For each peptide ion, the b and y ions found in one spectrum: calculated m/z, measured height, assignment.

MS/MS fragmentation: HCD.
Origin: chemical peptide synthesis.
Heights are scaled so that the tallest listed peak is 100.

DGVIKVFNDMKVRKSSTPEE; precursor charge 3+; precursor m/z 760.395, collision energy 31
148.060,24 (y_1+);
173.056,9 (b_2+);
272.124,96 (b_3+);
277.103,6 (y_2+);
374.156,100 (y_3+);
385.208,18 (b_4+);
475.203,7 (y_4+);
513.303,4 (b_5+);
580.817,4 (y_10++);
612.372,20 (b_6+);
646.337,36 (y_11++);
751.911,7 (b_13++);
759.440,4 (b_7+);
815.958,4 (b_14++);
834.406,32 (y_14++);
859.475,7 (b_15++);
873.483,5 (b_8+);
883.941,59 (y_15++);
902.991,4 (b_16++);
933.464,5 (y_8+);
947.988,60 (y_16++);
953.514,39 (b_17++);
988.510,16 (b_9+);
1004.530,33 (y_17++);
1032.532,6 (y_9+);
1066.562,7 (b_19++);
1160.627,4 (y_10+);
1291.667,3 (y_11+)

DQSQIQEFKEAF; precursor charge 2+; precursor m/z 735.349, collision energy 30
166.086,38 (y_1+);
237.123,17 (y_2+);
244.093,100 (b_2+);
331.125,18 (b_3+);
366.166,3 (y_3+);
449.719,1 (y_7++);
459.183,24 (b_4+);
494.261,33 (y_4+);
506.261,2 (y_8++);
552.770,1 (b_9++);
570.290,1 (y_9++);
572.267,18 (b_5+);
617.291,5 (b_10++);
641.329,20 (y_5+);
652.810,1 (b_11++);
700.326,3 (b_6+);
770.372,12 (y_6+);
829.369,6 (b_7+);
898.430,17 (y_7+);
976.437,5 (b_8+);
1011.515,14 (y_8+);
1104.532,1 (b_9+);
1139.573,4 (y_9+);
1226.605,14 (y_10+);
1233.575,6 (b_10+);
1304.612,4 (b_11+)

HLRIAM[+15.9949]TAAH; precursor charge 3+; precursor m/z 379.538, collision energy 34
156.077,100 (y_1+);
204.129,8 (b_3++);
227.114,14 (y_2+);
251.150,7 (b_2+);
260.671,2 (b_4++);
296.190,9 (b_5++);
298.151,9 (y_3+);
369.708,18 (b_6++);
399.199,5 (y_4+);
407.251,3 (b_3+);
420.231,16 (b_7++);
443.732,1 (y_8++);
455.750,5 (b_8++);
491.269,1 (b_9++);
500.274,4 (y_9++);
520.335,1 (b_4+);
546.234,1 (y_5+);
591.373,4 (b_5+);
738.408,3 (b_6+);
839.456,1 (b_7+);
910.493,1 (b_8+)

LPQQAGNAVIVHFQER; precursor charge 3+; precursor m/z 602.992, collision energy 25
175.119,6 (y_1+);
211.144,26 (b_2+);
339.203,8 (b_3+);
358.677,39 (y_5++);
408.212,31 (y_6++);
432.220,8 (y_3+);
464.754,28 (y_7++);
467.261,11 (b_4+);
538.298,9 (b_5+);
549.806,12 (y_9++);
579.289,42 (y_4+);
614.844,22 (b_12++);
635.339,59 (y_11++);
670.857,96 (y_12++);
709.363,13 (b_7+);
716.347,100 (y_5+);
734.886,76 (y_13++);
780.400,29 (b_8+);
798.916,84 (y_14++);
815.416,67 (y_6+);
847.442,13 (y_15++);
879.468,44 (b_9+);
928.500,48 (y_7+);
992.552,28 (b_10+);
1091.621,10 (b_11+)

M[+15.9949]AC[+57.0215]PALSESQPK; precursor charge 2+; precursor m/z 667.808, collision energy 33
147.113,21 (y_1+);
219.080,28 (b_2+);
244.166,31 (y_2+);
379.110,67 (b_3+);
459.256,5 (y_4+);
478.756,10 (y_9++);
558.771,17 (y_10++);
675.331,28 (y_6+);
788.415,18 (y_7+);
956.505,100 (y_9+);
1116.535,16 (y_10+)

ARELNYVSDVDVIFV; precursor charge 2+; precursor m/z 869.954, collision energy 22
118.086,1 (y_1+);
228.146,1 (b_2+);
265.155,100 (y_2+);
378.239,21 (y_3+);
423.727,1 (b_7++);
470.272,2 (b_4+);
477.307,2 (y_4+);
524.757,2 (b_9++);
574.291,5 (b_10++);
584.315,3 (b_5+);
592.334,3 (y_5+);
631.804,51 (b_11++);
681.338,96 (b_12++);
737.880,65 (b_13++);
747.378,6 (b_6+);
811.415,28 (b_14++);
846.447,14 (b_7+);
893.461,2 (y_8+);
933.479,3 (b_8+);
1048.506,4 (b_9+);
1147.574,9 (b_10+);
1262.601,17 (b_11+);
1361.670,38 (b_12+);
1474.754,43 (b_13+)

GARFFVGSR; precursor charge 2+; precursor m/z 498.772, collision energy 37
129.066,46 (b_2+);
175.119,78 (y_1+);
262.151,7 (y_2+);
285.167,37 (b_3+);
290.156,1 (b_5++);
319.172,44 (y_3+);
356.692,1 (y_6++);
418.241,53 (y_4+);
432.235,10 (b_4+);
434.743,8 (y_7++);
470.262,3 (y_8++);
565.309,85 (y_5+);
579.304,35 (b_5+);
678.372,27 (b_6+);
712.378,100 (y_6+);
735.394,29 (b_7+);
822.426,13 (b_8+)

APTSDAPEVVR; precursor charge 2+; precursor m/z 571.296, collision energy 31
169.097,42 (b_2+);
175.119,23 (y_1+);
270.145,14 (b_3+);
300.179,11 (y_5++);
472.204,11 (b_5+);
487.251,8 (y_9++);
535.777,100 (y_10++);
599.351,60 (y_5+);
670.388,43 (y_6+);
785.415,37 (y_7+);
872.447,54 (y_8+);
973.495,65 (y_9+)